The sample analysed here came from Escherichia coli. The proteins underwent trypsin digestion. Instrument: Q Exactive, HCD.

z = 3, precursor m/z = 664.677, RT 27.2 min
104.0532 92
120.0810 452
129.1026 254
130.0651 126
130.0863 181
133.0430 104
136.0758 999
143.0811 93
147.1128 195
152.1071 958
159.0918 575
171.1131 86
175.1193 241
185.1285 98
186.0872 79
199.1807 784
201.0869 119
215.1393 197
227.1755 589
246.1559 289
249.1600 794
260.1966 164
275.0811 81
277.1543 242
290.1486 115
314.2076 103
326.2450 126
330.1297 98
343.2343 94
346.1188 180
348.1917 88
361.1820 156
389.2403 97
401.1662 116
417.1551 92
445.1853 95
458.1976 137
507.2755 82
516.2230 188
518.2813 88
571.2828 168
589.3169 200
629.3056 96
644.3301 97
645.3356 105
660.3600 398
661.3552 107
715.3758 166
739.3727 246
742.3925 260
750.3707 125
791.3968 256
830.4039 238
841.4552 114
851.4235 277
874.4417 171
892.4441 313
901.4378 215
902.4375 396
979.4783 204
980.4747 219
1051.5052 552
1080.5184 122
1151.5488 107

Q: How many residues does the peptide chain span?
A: Peptide length = 20 residues.

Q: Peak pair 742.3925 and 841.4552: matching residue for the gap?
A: The gap equals 99.0627 and corresponds to valine (V), which has a residue mass of 99.0684.

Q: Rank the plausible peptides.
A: IIVAC[Carbamidomethyl]GGAVATSTMAAEEIK (99%)

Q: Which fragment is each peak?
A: 147.1128 -> y1; 260.1966 -> y2; 389.2403 -> y3; 518.2813 -> y4; 589.3169 -> y5; 660.3600 -> y6; 791.3968 -> y7; 892.4441 -> y8; 979.4783 -> y9; 1080.5184 -> y10; 1151.5488 -> y11; 227.1755 -> b2; 326.2450 -> b3; 742.3925 -> b8; 841.4552 -> b9; 129.1026 -> y1-H2O; 130.0863 -> y1-NH3; 874.4417 -> y8-H2O; 199.1807 -> a2; 186.0872 -> int. GGA; 275.0811 -> int. C[Carbamidomethyl]GG; 330.1297 -> int. AEE; 346.1188 -> int. AC[Carbamidomethyl]GG; 401.1662 -> int. AAEE; 104.0532 -> imm M; 133.0430 -> imm C(cam); 980.4747 -> y9 13C